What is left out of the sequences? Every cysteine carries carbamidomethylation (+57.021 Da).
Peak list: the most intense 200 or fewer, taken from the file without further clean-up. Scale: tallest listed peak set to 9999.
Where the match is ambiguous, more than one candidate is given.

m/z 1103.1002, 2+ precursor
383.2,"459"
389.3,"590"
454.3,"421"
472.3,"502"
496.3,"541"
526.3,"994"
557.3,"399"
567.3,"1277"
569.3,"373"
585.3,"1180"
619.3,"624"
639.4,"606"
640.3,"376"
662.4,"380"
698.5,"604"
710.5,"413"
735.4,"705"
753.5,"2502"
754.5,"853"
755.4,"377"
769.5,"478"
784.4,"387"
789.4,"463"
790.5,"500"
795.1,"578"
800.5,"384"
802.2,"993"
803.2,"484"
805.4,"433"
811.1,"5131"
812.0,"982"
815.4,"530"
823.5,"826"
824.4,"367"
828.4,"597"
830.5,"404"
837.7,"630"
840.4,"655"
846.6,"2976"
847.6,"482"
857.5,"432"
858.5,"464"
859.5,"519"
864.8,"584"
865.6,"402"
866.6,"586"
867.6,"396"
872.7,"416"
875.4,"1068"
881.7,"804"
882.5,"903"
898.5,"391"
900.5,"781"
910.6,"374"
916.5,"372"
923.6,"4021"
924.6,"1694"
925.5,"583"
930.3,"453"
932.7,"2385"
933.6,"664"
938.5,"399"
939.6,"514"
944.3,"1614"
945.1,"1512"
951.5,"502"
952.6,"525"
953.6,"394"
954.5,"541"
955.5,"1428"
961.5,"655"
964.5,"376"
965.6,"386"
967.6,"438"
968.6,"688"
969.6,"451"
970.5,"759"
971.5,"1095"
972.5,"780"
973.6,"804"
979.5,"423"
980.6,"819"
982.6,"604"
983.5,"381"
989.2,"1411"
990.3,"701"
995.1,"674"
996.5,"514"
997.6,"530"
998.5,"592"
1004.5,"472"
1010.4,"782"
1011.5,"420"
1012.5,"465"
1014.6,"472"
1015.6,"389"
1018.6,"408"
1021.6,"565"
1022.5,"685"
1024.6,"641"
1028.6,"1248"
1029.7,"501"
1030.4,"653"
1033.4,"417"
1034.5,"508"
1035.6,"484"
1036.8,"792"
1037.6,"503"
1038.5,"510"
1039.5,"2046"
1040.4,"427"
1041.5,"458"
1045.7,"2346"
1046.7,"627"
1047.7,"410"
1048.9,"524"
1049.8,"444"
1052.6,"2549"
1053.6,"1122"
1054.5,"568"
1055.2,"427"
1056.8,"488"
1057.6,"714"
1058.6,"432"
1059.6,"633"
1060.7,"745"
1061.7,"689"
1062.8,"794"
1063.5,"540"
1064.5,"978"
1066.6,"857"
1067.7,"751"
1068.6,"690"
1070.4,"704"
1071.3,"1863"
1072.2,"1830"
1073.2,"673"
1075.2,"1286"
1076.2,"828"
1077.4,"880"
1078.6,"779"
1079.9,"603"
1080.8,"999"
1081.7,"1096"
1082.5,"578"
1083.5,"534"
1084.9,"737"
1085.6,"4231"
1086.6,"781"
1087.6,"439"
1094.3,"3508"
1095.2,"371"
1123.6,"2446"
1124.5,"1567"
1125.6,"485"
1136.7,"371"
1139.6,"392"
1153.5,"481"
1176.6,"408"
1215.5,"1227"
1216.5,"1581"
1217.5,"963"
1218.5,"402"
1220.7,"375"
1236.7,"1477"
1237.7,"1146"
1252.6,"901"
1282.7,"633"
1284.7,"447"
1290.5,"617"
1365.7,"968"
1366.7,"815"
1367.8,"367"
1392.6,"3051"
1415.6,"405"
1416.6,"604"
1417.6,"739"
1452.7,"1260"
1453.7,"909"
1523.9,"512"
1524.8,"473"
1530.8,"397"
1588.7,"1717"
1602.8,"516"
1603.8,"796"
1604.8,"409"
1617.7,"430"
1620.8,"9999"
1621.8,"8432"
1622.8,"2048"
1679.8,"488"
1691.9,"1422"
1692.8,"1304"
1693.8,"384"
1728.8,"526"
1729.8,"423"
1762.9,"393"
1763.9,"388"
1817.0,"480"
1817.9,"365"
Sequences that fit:
* DLLTAAPASEIAEGLNLHTIR (confident, 99%)
Mass error: +2.6 ppm; Matched intensity: 41%; Bond coverage: 16 of 20; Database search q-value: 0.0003; Cleavage: one end was not made by the enzyme
Peak annotations: y3 = 389.3; b5-H2O = 496.3; y4 = 526.3; a6 = 557.3; b6-H2O = 567.3; b6 = 585.3; y5 = 639.4; y6 or b8 = 753.5; y15 2+ = 811.1; b9 = 840.4; y16 2+ = 846.6; y7 = 866.6; y7 isotope = 867.6; y8 = 923.6; y8 isotope = 924.6; y18 2+ = 932.7; b10-H2O = 951.5; y19 2+ = 989.2; y20 2+ = 1045.7; y9 = 1052.6; y9 isotope = 1053.6; b11-H2O = 1064.5; precursor-H2O 2+ = 1094.3; y10 = 1123.6; y10 isotope = 1124.5; b12 = 1153.5; y11 = 1236.7; y11 isotope = 1237.7; b13 = 1282.7; y12 = 1365.7; y12 isotope = 1366.7; y13 or b15 = 1452.7; y14 = 1523.9; y14 isotope = 1524.8; y15-H2O = 1602.8; y15-NH3 = 1603.8; y15-NH3 isotope = 1604.8; y15 = 1620.8; y15 isotope = 1621.8; b17 = 1679.8; y16 = 1691.9; y16 isotope = 1692.8; y17 = 1762.9; y17 isotope = 1763.9; b18 = 1817.0; b18 isotope = 1817.9

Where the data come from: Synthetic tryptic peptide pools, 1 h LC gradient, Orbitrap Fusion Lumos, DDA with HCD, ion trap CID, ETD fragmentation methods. The sample: run type: standard; material: synthetic tryptic peptide pool. The method of fragmentation was CID. Fragment masses are of low resolution, good to about 0.5 m/z. Material: synthetic peptides.